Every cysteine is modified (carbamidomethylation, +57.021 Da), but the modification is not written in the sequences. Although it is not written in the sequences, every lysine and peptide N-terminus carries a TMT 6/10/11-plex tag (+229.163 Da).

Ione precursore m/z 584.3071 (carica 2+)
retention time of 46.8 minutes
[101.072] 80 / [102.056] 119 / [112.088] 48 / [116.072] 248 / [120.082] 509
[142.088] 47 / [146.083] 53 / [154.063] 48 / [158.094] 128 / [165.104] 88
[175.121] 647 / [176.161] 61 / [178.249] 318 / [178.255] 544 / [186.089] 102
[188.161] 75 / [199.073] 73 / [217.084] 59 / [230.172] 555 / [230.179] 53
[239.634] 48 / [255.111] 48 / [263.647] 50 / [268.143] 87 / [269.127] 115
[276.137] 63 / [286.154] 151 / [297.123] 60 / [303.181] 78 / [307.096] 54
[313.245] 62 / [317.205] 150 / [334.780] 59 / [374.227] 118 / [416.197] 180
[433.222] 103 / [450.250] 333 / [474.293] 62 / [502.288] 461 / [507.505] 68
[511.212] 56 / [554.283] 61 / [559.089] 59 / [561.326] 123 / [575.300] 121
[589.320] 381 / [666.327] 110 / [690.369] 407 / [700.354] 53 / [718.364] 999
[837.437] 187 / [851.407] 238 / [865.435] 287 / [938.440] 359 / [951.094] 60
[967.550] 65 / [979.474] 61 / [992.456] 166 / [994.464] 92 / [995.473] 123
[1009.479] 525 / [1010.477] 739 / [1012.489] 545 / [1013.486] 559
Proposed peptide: SGQSEFQR [0.99]
Modifications: only the fixed ones
Calculated mass: 1166.5883 Da
Error: +9.7 ppm
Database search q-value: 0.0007
Protein: Polyamine aminopropyltransferase (speE, B8FZG7)
Taxon: Desulfitobacterium hafniense
Measured neutral mass: 1166.600 Da
Specificity: one end was not made by the enzyme
Peaks accounted for: y1 175.121; y2 303.181; y3 450.250; y5 666.327; y7 851.407; b1 317.205; b2 374.227; b3 502.288; b4 589.320; b5 718.364; b6 865.435; y1-NH3 158.094; y2-NH3 286.154; y3-NH3 433.222; b5-H2O 700.354; a3 474.293; a4 561.326; a5 690.369; a6 837.437; precursor-H2O^2+ 575.300; Imm-Q 101.072; Imm-E 102.056; Imm-R-NH3 112.088; Imm-F 120.082; intact tag 230.172

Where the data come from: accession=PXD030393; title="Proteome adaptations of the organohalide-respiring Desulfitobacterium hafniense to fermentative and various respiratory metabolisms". The sample was obtained from Desulfitobacterium hafniense DCB-2. Sample details: strain: DCB-2; material: cells; extract: OFF-Gel peptide fraction; fraction: 06. Digested with trypsin. The instrument was Orbitrap Fusion Lumos, and the fragmentation method was HCD.